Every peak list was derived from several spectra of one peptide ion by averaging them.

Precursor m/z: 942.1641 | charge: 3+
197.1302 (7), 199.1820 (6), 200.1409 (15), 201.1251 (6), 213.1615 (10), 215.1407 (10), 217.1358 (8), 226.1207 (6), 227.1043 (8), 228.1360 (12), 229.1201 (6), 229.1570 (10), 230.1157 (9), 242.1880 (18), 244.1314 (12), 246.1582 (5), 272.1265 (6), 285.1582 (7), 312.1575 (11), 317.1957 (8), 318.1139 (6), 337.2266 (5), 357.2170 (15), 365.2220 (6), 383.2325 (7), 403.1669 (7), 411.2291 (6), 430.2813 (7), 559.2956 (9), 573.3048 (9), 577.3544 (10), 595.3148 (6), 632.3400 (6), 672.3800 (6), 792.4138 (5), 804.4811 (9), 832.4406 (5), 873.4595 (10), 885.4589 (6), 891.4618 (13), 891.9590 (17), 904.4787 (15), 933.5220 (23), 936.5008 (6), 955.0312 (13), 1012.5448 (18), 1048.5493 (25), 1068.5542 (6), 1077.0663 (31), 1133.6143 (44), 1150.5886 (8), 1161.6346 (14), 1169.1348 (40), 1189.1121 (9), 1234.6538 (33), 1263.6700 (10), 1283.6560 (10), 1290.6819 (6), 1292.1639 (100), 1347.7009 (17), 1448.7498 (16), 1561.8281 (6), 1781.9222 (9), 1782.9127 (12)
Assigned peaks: 246.16 y2, 317.20 y3, 430.28 y4, 577.35 y5, 804.48 y7, 933.52 y8, 1048.55 y9, 1161.63 y10, 1290.68 y11, 1347.70 y12, 1448.75 y13, 1561.83 y14, 1012.54 y18²⁺, 1077.07 y19²⁺, 1133.61 y20²⁺, 1169.13 y21²⁺, 1234.65 y22²⁺, 1292.16 y23²⁺, 904.48 y24³⁺, 242.19 b2, 357.22 b3, 559.30 b5, 672.38 b6, 1150.59 b10, 1263.67 b11, 632.34 b11²⁺, 832.44 b15²⁺, 1068.55 y19-NH3²⁺, 1283.66 y23-NH3²⁺, 1189.11 b21-H2O²⁺, 936.50 precursor-NH3³⁺, 197.13 IT-H2O internal, 200.14 NL-CO internal, 201.13 LD-CO internal, 213.16 VL internal, 215.14 IT internal, 228.14 NL internal, 229.12 LD internal, 244.13 KD internal, 318.11 DMA internal
Putative peptide: LKDMALEDVLIITGELDENLFLAAR and a sodium ion in place of a proton (+21.982 Da), position not fixed by the fragments - very strong, 99%
Taxon: Escherichia coli

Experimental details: The sample was obtained from Escherichia coli. Precursor fragmentation: HCD.